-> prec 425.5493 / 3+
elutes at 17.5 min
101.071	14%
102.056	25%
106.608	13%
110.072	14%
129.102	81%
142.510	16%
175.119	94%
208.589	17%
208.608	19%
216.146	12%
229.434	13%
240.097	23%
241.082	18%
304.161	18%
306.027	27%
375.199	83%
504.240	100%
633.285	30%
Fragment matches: 175.119 y1 +R; 304.161 y2 +E; 375.199 y3 +A; 504.240 y4 +E; 633.285 y5 +E; 129.102 b2 2+ +KK; 101.071 immonium Q; 102.056 immonium E
Candidate sequences:
1. KKQQEEEAER, firm
Calculated mass: 1273.6262 Da; Share of listed intensity explained: 72%; Backbone bonds with an ion: 6 of 9; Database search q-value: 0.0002; Observed mass: 1273.626 Da; Residues whose order the peaks leave open: Q3-E5

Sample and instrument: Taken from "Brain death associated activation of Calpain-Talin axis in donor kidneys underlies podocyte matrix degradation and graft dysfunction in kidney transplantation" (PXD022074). Sample: Homo sapiens. Proteolysis: trypsin. MS used: Q Exactive HF.